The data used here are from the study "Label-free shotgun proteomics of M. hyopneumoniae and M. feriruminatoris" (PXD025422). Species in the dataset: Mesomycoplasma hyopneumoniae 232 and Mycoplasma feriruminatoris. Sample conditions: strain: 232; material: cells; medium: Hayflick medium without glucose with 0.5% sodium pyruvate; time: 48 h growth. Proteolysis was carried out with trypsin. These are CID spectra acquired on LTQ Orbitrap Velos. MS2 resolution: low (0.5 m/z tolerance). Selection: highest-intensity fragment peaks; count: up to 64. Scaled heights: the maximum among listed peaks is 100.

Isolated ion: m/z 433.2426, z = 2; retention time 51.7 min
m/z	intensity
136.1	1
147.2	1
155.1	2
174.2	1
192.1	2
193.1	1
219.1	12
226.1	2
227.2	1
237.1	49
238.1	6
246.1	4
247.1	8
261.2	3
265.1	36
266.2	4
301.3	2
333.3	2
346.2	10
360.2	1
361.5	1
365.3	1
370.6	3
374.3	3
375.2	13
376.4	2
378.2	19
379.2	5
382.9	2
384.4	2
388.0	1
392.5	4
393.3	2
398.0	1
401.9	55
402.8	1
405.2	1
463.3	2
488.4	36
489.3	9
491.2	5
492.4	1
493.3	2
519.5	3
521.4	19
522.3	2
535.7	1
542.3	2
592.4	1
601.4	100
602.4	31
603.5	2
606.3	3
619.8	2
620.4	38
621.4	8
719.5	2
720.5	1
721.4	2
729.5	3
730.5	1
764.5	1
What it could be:
#1 TYLLEAR (near certain)
Elemental formula: C39H64N10O12 | Theoretical neutral mass: 864.4705 Da | Precursor error: +0.1 ppm | Bonds covered: 5 of 6 | Protein: Uncharacterized protein (mhp487, Q600G8) | Organism: Mesomycoplasma hyopneumoniae | Observed mass: 864.471 Da | Residues whose order the peaks leave open: A6-R7
Interpreted peaks:
136.1	1	?
147.2	1	?
155.1	2	?
174.2	1	?
192.1	2	?
193.1	1	?
219.1	12	?
226.1	2	?
227.2	1	?
237.1	49	a2+
238.1	6	?
246.1	4	y2+
247.1	8	b2-H2O+
261.2	3	?
265.1	36	b2+
266.2	4	?
301.3	2	y5++
333.3	2	?
346.2	10	?
360.2	1	?
361.5	1	?
365.3	1	?
370.6	3	?
374.3	3	?
375.2	13	y3+
376.4	2	y3+ M+1
378.2	19	b3+
379.2	5	b3+ M+1
382.9	2	y6++
384.4	2	?
388.0	1	?
392.5	4	?
393.3	2	?
398.0	1	?
401.9	55	?
402.8	1	?
405.2	1	?
463.3	2	?
488.4	36	y4+
489.3	9	y4+ M+1
491.2	5	b4+
492.4	1	b4+ M+1
493.3	2	?
519.5	3	?
521.4	19	?
522.3	2	?
535.7	1	?
542.3	2	?
592.4	1	?
601.4	100	y5+
602.4	31	y5+ M+1
603.5	2	?
606.3	3	?
619.8	2	?
620.4	38	b5+
621.4	8	b5+ M+1
719.5	2	?
720.5	1	?
721.4	2	?
729.5	3	?
730.5	1	?
764.5	1	?